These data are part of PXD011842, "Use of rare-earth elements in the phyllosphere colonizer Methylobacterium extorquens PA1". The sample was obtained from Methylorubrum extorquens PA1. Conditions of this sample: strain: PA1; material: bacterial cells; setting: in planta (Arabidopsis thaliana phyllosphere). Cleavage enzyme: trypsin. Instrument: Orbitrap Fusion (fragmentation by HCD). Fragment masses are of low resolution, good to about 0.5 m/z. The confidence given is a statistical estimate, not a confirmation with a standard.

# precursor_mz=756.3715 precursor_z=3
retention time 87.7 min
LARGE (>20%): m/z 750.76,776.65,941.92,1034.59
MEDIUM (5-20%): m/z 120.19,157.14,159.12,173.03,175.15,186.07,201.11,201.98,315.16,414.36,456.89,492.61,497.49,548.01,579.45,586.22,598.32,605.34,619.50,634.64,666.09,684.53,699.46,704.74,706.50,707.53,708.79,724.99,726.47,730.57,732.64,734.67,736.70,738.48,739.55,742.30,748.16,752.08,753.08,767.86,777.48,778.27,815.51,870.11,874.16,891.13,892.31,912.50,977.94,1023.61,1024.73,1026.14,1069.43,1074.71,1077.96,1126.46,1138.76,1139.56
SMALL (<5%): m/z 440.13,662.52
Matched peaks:
m/z 175.15: y1 +R
m/z 619.50: y5
m/z 706.50: y6 +S
m/z 1023.61: y8 +MW
m/z 1138.76: y9 +D
m/z 699.46: y11^2 +MK
m/z 776.65: y13^2 +PG
m/z 891.13: y15^2 +ND
m/z 941.92: y16^2 +T
m/z 201.11: b2 +LS
m/z 315.16: b3 +N
m/z 157.14: y1-H2O
m/z 173.03: a2
m/z 750.76: precursor-H2O^3
m/z 120.19: Imm-F
m/z 159.12: Imm-W
m/z 707.53: y6 iso1
m/z 1024.73: y8 iso1
Candidate: LSNATNDPGMKDMWSFLIAR
Certainty: 99%
Also possible: none
Explained intensity: 45%
Cleavages seen: 11 of 19
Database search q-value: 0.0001
Neutral mass: 2266.093 Da
Residues the ladder does not order: L1-S2, N6-D7, P8-G9, M10-K11, M13-W14, F16-A19